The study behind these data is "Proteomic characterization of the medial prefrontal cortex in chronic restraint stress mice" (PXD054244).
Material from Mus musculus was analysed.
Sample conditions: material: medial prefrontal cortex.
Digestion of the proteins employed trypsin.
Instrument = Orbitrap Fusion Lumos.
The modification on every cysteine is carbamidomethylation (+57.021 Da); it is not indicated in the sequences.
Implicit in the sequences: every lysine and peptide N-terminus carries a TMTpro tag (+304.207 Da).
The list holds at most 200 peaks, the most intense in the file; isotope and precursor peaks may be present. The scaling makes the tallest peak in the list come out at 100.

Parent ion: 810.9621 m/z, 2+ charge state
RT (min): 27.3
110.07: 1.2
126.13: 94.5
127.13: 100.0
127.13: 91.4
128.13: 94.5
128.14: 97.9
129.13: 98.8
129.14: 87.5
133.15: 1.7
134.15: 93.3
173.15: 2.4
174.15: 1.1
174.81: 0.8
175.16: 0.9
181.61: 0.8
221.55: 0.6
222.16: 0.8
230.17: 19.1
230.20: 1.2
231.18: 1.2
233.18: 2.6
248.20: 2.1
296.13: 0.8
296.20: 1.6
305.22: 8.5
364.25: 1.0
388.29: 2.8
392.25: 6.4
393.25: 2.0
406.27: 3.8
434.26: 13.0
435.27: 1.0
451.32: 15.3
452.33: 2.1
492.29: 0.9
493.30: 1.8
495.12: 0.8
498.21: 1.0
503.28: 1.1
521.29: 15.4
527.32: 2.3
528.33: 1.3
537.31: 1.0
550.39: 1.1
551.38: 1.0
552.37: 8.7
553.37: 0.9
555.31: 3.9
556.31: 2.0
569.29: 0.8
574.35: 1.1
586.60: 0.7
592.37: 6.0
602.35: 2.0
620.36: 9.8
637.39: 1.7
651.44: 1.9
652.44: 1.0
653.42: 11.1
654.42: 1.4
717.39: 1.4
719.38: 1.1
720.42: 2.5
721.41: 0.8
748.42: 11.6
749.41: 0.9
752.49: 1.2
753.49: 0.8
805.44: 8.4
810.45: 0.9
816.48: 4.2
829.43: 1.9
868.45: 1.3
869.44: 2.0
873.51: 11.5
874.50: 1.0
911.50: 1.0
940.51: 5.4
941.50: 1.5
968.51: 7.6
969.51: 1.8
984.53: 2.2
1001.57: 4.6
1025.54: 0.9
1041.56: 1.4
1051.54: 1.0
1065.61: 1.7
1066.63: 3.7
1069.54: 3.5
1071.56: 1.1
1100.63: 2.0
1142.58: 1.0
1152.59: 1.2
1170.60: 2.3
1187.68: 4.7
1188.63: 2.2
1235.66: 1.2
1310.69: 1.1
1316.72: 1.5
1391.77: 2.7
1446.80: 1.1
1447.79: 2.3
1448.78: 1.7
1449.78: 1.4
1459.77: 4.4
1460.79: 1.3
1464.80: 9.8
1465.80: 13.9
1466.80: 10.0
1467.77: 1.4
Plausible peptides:
1. ESVQGYTTK [secure]
Error: +5.0 ppm
Share of listed intensity explained: 86%
Bond coverage: 8 of 8
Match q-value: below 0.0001
Protein match: Ubiquitin carboxyl-terminal hydrolase 10 (Usp10, P52479)
Precursor neutral mass: 1619.910 Da
Labelled peaks:
127.13 tag reporter
129.13 tag reporter
128.14 tag reporter
126.13 tag reporter
128.13 tag reporter
134.15 tag reporter
127.13 tag reporter
129.14 tag reporter
521.29 b2
451.32 y1
434.26 b1
748.42 b4
873.51 y5
653.42 y3
620.36 b3
552.37 y2
305.22 tag ion
805.44 b5
968.51 b6
592.37 a3
940.51 a6
1187.68 y8
1001.57 y6
816.48 y4
406.27 a1
720.42 a4
1170.60 b8
984.53 y6-NH3
452.33 y1 13C
1100.63 y7
602.35 b3-H2O
493.30 a2
969.51 b6 13C
133.15 tag reporter
654.42 y3 13C
1152.59 b8-H2O
503.28 b2-H2O
874.50 y5 13C
1051.54 b7-H2O
553.37 y2 13C
492.29 y6-H2O++